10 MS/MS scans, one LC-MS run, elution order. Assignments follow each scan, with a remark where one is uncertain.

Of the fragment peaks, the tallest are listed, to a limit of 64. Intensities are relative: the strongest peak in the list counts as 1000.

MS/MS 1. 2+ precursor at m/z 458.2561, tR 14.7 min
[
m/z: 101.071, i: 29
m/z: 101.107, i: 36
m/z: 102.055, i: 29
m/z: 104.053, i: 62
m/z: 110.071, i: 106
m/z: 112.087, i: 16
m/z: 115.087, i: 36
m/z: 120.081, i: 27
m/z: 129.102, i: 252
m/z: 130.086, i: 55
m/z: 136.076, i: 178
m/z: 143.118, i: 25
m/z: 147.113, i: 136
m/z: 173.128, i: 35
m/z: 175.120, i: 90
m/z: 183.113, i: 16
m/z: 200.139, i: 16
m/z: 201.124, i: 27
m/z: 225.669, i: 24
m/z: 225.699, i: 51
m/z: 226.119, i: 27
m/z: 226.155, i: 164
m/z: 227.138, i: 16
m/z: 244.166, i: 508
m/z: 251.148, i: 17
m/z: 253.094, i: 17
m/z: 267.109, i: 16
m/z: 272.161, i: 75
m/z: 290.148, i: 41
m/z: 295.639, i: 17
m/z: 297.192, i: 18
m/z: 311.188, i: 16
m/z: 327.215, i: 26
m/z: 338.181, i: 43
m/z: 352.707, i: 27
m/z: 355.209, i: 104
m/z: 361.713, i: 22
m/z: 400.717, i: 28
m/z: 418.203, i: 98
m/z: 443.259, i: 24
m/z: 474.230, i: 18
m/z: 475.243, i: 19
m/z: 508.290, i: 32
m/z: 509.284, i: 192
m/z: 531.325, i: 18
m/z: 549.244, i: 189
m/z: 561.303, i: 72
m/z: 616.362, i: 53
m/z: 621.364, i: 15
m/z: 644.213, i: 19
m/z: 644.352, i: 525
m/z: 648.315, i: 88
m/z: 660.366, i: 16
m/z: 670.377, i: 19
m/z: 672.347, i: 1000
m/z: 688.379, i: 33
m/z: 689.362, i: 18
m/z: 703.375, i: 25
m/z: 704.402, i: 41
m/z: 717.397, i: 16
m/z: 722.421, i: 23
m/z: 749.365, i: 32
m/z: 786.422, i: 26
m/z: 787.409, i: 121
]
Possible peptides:
  (fo)-AVRPGYPK (confidence 0.85)
  anything else (confidence 0.15)
Molecular formula: C42H66N12O11
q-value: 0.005
From protein: Vitronectin (Vtn, P29788)
Species: Mus musculus
Neutral mass: 914.498 Da
Fragment assignments:
y1 +K	147.11
y2 +P	244.17
y5 +PGY	561.30
b3 +(fo)-AVR	355.21
b5 +PG	509.28
b6 +Y	672.35
y1-H2O	129.10
y1-NH3	130.09
y2-H2O	226.16
y2-NH3	227.14
b3-NH3	338.18
a3	327.22
a6	644.35
Imm-K	101.11
Imm-R-NH3	112.09
Imm-Y	136.08

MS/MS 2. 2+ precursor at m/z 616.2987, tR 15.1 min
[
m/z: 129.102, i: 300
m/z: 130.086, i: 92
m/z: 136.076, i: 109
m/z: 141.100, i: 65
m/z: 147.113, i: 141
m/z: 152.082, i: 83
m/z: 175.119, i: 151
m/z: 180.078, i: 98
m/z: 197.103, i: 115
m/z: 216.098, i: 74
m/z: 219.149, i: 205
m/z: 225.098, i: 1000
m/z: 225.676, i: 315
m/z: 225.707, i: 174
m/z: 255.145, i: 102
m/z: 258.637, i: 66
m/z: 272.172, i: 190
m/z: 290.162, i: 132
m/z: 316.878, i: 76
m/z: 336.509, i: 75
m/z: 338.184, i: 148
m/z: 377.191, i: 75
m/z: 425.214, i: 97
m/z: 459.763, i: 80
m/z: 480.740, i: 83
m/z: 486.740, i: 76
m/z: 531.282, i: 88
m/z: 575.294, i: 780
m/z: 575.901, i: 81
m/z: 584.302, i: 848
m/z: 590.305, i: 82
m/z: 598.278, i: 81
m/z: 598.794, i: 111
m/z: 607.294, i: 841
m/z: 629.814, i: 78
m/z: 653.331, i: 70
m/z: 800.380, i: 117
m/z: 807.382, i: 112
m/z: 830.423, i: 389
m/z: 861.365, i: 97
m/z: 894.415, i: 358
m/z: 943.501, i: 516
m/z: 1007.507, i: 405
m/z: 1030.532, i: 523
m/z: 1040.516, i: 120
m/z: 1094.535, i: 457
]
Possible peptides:
  HSLSSM(ox)MAVPR (confidence 0.50)
  HSLSSMM(ox)AVPR (confidence 0.45)
Neutral mass: 1230.583 Da
Fragment assignments for the first candidate:
y1 +R	175.12
y2 +P	272.17
y7	807.38
y8 +S	894.42
y9 +L	1007.51
y10 +S	1094.54
b2 +HS	225.10
b3 +L	338.18
b4 +S	425.21
b8	861.37
y2-NH3	255.15
y8-CH4SO	830.42
y9-CH4SO	943.50
y10-CH4SO	1030.53
a2	197.10
precursor-CH4SO 2+	584.30
precursor-H2O 2+	607.29

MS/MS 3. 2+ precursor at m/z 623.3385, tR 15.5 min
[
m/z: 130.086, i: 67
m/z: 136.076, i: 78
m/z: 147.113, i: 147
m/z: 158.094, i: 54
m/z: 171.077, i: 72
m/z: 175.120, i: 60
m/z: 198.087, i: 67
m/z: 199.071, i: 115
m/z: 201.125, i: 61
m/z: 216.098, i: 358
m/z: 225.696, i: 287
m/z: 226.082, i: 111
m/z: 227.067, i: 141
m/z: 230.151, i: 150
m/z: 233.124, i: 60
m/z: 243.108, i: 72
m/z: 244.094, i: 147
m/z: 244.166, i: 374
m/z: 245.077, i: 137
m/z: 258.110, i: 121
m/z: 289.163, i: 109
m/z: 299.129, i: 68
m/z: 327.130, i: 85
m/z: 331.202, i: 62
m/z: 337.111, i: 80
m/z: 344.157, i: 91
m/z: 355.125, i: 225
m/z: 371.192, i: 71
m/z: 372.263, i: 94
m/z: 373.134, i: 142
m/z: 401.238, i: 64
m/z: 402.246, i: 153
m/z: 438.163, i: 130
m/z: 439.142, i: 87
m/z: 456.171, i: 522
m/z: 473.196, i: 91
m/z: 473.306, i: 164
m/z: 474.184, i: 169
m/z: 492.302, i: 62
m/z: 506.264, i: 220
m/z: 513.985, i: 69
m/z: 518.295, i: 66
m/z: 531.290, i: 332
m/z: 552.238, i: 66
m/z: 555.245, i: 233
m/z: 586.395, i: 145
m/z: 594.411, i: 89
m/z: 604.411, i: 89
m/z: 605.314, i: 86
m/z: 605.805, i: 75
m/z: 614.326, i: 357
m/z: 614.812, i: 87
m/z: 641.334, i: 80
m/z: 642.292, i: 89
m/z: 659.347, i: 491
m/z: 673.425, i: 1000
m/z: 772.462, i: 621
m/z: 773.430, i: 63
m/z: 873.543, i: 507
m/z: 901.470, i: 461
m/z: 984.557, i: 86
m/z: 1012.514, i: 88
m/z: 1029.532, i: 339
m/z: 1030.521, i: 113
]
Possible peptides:
  (fo)-ESQTVSITKPK (confidence 0.90)
Molecular formula: C53H92N14O20
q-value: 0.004
Neutral mass: 1244.662 Da
Fragment assignments:
y1 +K	147.11
y2 +P	244.17
y3 +K	372.26
y4 +T	473.31
y5 +I	586.40
y6 +S	673.43
y8 +TV	873.54
b2 +(fo)-ES	245.08
b3 +Q	373.13
b4 +T	474.18
y1-NH3	130.09
y9-H2O 2+	492.30
b2-H2O	227.07
b3-H2O	355.13
b4-H2O	456.17
b5-H2O	555.25
int(SQ-H2O)	198.09
int(TV)	201.13
int(SQ)	216.10
int(TK)	230.15
int(TVSI)	401.24

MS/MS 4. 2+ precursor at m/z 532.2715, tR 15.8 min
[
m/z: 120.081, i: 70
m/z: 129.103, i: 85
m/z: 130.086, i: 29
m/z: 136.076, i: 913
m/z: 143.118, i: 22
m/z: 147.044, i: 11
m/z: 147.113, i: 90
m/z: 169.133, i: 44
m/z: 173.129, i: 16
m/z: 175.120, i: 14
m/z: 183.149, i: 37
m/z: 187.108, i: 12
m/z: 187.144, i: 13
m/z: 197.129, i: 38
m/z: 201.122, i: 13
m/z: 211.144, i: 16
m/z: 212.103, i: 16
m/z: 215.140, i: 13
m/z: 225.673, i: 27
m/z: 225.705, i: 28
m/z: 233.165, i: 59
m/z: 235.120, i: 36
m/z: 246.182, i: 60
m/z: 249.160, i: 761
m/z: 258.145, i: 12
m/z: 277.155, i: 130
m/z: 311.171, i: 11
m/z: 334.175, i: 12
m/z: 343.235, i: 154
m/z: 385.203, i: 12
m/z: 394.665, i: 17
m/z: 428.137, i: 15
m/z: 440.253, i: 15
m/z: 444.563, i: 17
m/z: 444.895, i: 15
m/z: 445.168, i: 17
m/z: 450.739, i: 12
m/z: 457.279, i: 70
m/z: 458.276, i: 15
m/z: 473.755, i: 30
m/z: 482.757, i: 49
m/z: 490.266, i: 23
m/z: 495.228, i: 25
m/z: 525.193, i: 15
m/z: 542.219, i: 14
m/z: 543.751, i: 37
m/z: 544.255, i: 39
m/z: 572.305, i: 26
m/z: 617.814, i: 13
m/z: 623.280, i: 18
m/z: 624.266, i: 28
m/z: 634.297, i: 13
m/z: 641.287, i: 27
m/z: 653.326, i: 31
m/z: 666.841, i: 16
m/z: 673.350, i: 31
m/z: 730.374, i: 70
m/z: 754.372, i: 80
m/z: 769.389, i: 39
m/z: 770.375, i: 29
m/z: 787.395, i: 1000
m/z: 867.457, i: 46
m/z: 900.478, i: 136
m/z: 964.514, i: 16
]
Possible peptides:
  YLGGTDNPVK (confidence 0.90)
  YLGGTNDPVK (confidence 0.05)
Molecular formula: C47H74N12O16
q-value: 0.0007
Neutral mass: 1062.528 Da
Fragment assignments for the first candidate:
y1 +K	147.11
y2 +V	246.18
y3 +P	343.24
y4 +N	457.28
y5 +D	572.31
y6 +T	673.35
y7 +G	730.37
y8 +G	787.40
y9 +L	900.48
y9 2+	450.74
b2 +YL	277.16
b3 +G	334.18
y1-H2O	129.10
y1-NH3	130.09
y4-NH3	440.25
y8-H2O	769.39
y8-NH3	770.38
a2	249.16
int(PV-CO)	169.13
int(PV)	197.13
int(NP)	212.10
int(NPV)	311.17
Imm-Y	136.08

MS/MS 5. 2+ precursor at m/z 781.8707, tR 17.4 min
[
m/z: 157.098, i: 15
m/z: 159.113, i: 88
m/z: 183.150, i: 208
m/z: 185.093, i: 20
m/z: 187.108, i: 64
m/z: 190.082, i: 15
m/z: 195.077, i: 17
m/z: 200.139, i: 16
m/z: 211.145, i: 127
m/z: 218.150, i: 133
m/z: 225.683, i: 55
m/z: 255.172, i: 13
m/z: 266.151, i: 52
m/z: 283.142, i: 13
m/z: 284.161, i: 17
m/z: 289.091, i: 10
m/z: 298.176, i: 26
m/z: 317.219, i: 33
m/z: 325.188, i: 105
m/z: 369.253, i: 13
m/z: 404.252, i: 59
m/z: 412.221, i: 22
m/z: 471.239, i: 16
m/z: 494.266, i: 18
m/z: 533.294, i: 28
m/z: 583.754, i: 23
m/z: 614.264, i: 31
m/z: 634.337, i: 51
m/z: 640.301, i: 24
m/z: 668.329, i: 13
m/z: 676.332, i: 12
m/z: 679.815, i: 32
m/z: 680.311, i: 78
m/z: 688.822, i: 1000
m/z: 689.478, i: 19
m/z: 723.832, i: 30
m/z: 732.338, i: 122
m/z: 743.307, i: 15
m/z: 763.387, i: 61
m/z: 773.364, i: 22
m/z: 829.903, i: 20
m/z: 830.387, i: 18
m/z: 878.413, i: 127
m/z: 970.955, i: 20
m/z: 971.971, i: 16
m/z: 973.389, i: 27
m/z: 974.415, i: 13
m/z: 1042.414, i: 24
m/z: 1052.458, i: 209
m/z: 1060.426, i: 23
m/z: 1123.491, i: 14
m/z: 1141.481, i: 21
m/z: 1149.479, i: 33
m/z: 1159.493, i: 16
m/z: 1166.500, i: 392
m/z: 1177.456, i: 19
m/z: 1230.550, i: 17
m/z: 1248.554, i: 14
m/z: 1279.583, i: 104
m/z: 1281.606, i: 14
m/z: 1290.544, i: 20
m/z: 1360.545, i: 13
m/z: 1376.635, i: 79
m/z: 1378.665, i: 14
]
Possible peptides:
  VSPLNC(pam)DETESVAK (confidence 0.99)
Molecular formula: C64H107N17O26S
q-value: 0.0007
Neutral mass: 1561.727 Da
Fragment assignments:
y2 +AK	218.15
y3 +V	317.22
y4 +S	404.25
y5 +E	533.29
y6 +T	634.34
y7 +E	763.39
y8 +D	878.41
y9 +C(pam)	1052.46
y10 +N	1166.50
y10 2+	583.75
y11 +L	1279.58
y11 2+	640.30
y12 +P	1376.64
y12 2+	688.82
y13 2+ +S	732.34
b2 +VS	187.11
b3 +P	284.16
b10	1159.49
y2-H2O	200.14
y10-NH3	1149.48
y12-H2O 2+	679.82
y12-NH3 2+	680.31
y13-NH3 2+	723.83
b3-H2O	266.15
b5-NH3	494.27
b10-H2O	1141.48
a2	159.11
precursor-NH3 2+	773.36
int(SP-CO)	157.10
int(PL-CO)	183.15
int(SP)	185.09
int(PL)	211.15
int(SPL)	298.18
int(PLN)	325.19
int(SPLN)	412.22
int(PLNC(pam)D)	614.26
int(PLNC(pam)DE)	743.31

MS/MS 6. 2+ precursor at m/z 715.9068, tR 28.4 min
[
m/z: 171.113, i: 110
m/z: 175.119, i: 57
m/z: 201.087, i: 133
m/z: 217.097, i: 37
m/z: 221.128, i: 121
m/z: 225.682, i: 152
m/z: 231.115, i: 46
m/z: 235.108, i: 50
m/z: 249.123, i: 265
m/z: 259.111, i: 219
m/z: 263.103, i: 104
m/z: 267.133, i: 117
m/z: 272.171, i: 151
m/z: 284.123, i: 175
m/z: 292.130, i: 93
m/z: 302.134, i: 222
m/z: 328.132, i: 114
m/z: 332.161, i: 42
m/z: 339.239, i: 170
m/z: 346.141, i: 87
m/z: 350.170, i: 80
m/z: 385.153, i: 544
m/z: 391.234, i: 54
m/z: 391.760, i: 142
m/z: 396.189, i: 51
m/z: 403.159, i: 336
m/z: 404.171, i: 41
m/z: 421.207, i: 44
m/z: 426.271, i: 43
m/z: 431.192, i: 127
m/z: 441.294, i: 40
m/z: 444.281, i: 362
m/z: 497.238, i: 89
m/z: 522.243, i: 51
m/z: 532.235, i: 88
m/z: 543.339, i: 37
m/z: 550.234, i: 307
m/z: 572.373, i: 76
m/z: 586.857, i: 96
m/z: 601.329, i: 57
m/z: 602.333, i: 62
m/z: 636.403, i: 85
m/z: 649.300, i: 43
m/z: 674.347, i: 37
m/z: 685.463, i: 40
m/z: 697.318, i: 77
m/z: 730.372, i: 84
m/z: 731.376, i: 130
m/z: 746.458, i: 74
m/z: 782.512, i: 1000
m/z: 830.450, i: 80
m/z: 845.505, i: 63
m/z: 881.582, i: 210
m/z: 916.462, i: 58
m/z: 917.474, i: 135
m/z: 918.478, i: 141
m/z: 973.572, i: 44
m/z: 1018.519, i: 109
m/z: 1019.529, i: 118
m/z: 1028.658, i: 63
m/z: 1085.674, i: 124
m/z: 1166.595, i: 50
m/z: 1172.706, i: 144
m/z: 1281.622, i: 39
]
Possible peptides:
  (fo)-MVSGFVPLKPTVK (confidence 0.85)
  anything else (confidence 0.15)
Molecular formula: C67H111N15O17S
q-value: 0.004
Neutral mass: 1429.799 Da
Fragment assignments:
y4	444.28
y5 +K	572.37
y6 +L	685.46
y7 +P	782.51
y7 2+	391.76
y8 +V	881.58
y8 2+	441.29
y9 +F	1028.66
y10 +G	1085.67
y10 2+	543.34
y11 +S	1172.71
y11 2+	586.86
b2 +(fo)-MV	259.11
b3 +S	346.14
b4 +G	403.16
b5 +F	550.23
b6 +V	649.30
y4-H2O	426.27
b3-H2O	328.13
b4-H2O	385.15
a2	231.12
int(SGF)	292.13
int(PLK)	339.24

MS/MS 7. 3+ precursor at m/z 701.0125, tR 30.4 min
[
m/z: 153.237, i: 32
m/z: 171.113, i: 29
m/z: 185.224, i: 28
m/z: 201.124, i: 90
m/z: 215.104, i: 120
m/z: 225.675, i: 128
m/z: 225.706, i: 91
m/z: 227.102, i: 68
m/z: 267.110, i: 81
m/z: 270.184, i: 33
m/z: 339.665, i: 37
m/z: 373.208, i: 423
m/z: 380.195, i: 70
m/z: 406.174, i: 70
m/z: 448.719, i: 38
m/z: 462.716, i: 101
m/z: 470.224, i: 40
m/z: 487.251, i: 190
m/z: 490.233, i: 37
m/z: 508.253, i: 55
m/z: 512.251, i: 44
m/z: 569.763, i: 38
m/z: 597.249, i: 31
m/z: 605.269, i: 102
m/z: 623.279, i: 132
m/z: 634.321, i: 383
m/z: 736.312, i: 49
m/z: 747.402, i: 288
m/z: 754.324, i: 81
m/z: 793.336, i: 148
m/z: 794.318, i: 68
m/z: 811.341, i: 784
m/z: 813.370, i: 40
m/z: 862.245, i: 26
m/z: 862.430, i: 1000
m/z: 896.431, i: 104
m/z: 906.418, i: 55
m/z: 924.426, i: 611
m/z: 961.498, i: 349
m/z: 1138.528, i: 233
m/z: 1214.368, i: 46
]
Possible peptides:
  EHLQDMGLVDLFN(deam)PEKSK (confidence 0.80)
  EHLQDMGLVDLFNPEKSK selected as M+1 (confidence 0.10)
Neutral mass: 2100.016 Da
Fragment assignments for the first candidate:
b2 +EH	267.11
b3 +L	380.20
b4 +Q	508.25
b5 +D	623.28
b6 +M	754.32
b7 +G	811.34
b7 2+	406.17
b8 +L	924.43
b8 2+	462.72
b9 2+ +V	512.25
b10 +D	1138.53
b10 2+	569.76
b5-H2O	605.27
b6-H2O	736.31
b7-H2O	793.34
b7-NH3	794.32
b8-H2O	906.42
a8	896.43
int(GL)	171.11
int(VD)	215.10
int(PE)	227.10
int(GLV)	270.18
int(N(deam)PEK)	470.22

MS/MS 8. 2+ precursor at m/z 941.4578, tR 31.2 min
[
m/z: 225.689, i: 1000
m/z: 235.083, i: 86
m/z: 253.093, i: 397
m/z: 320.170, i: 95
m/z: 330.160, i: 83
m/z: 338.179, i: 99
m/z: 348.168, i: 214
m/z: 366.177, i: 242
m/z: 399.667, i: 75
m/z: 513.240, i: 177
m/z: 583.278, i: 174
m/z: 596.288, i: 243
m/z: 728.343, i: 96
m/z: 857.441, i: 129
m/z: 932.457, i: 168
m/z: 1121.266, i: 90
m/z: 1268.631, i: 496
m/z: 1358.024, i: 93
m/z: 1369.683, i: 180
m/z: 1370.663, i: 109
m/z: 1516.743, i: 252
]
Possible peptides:
  (fo)-HSIFTPEANPWANLEK (confidence 0.40)
  anything else (confidence 0.60)
Neutral mass: 1880.901 Da
Fragment assignments:
y7	857.44
y11	1268.63
y12 +T	1369.68
y13 +F	1516.74
b2 +(fo)-HS	253.09
b3 +I	366.18
b4 +F	513.24
b2-H2O	235.08
b3-H2O	348.17
b5-H2O	596.29
a3	338.18
precursor-H2O 2+	932.46

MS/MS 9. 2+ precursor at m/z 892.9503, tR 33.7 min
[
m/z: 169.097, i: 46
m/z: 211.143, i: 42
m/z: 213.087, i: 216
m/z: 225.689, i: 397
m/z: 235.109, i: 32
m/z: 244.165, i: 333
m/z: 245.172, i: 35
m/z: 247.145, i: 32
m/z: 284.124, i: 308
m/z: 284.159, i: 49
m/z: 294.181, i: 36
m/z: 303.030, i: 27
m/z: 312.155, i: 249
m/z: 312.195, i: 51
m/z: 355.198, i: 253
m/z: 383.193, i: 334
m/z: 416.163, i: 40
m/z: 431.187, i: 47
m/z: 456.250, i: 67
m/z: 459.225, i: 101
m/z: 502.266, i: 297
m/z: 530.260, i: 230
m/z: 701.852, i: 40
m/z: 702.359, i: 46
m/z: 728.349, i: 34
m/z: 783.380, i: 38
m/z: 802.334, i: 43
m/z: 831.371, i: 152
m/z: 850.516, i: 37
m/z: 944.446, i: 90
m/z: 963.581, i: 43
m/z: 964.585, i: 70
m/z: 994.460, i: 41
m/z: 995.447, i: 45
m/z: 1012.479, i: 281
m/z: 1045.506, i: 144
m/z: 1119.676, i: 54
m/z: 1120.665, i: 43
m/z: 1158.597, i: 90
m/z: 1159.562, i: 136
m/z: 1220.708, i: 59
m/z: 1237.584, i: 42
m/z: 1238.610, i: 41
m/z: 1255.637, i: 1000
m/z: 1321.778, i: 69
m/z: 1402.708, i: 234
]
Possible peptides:
  APDVFPLTICGNTPDPK (confidence 0.99)
Molecular formula: C80H125N19O25S
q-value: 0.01
Neutral mass: 1783.886 Da
Fragment assignments:
y2 +PK	244.17
y4 +PD	456.25
y7 +GNT	728.35
y8 +C	831.37
y9 +I	944.45
y10 +T	1045.51
y11 +L	1158.60
y12 +P	1255.64
y13 +F	1402.71
y13 2+	701.85
b2 +AP	169.10
b3 +D	284.12
b4 +V	383.19
b5 +F	530.26
y12-NH3	1238.61
a4	355.20
a5	502.27
int(PL)	211.14
int(PD)	213.09
int(VF)	247.15
int(PDV)	312.16
int(PDVF)	459.23
y13 2+ isotope	702.36

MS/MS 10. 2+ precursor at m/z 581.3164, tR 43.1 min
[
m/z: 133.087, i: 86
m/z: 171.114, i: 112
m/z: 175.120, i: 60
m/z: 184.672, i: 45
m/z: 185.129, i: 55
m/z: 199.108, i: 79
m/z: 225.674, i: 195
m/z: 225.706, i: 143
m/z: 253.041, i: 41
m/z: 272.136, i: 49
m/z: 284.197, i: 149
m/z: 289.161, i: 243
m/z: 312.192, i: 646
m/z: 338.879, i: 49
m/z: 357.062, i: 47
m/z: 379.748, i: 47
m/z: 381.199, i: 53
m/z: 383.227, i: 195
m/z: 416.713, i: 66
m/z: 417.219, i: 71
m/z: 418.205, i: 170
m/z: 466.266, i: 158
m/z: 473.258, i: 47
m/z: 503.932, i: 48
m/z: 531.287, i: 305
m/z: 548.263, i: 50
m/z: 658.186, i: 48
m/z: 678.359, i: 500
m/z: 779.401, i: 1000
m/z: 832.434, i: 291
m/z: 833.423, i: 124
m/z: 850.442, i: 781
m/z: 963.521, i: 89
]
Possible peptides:
  (fo)-GILATFLENR (confidence 0.90)
Molecular formula: C52H84N14O16
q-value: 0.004
Neutral mass: 1160.618 Da
Fragment assignments:
y1 +R	175.12
y2 +N	289.16
y3 +E	418.21
y4 +L	531.29
y5 +F	678.36
y6 +T	779.40
y7 +A	850.44
y8 +L	963.52
b2 +(fo)-GI	199.11
b3 +L	312.19
b4 +A	383.23
y2-NH3	272.14
y6-H2O 2+	381.20
y7-H2O	832.43
y7-NH3	833.42
y7-H2O 2+	416.71
y7-NH3 2+	417.22
y8-H2O 2+	473.26
b5-H2O	466.27
a2	171.11
a3	284.20
int(LA)	185.13

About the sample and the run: Digestion was done with trypsin. MS/MS on Orbitrap Exploris 240, fragmentation by HCD.